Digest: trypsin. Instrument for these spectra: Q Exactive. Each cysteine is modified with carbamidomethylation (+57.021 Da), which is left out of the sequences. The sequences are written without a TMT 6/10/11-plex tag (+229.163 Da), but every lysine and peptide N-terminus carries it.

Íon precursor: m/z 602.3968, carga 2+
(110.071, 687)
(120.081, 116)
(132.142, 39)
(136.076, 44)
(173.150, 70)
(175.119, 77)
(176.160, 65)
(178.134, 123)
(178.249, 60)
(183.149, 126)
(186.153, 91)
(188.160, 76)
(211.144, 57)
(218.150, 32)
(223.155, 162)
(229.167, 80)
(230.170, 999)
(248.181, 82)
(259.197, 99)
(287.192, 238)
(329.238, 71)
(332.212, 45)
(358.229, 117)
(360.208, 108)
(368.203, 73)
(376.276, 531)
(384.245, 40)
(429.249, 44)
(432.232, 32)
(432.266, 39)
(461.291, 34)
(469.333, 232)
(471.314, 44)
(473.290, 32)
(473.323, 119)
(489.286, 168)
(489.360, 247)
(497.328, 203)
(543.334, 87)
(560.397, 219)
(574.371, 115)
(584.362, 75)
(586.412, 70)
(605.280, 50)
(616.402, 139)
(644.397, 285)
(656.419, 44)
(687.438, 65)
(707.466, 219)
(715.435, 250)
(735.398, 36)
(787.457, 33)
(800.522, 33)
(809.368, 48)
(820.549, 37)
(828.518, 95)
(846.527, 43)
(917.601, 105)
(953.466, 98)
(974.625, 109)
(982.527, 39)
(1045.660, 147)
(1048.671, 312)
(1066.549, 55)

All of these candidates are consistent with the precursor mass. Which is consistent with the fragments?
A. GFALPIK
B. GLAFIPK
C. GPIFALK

Option C, GPIFALK.

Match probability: 99%
What each peak is:
120.081: immonium F
230.170: tag ion
259.197: a1
287.192: b1
376.276: y1
384.245: b2
429.249: PIFA internal
469.333: a3
489.360: y2
497.328: b3
560.397: y3
616.402: a4
644.397: b4
687.438: a5
707.466: y4
715.435: b5
800.522: a6
820.549: y5
828.518: b6
917.601: y6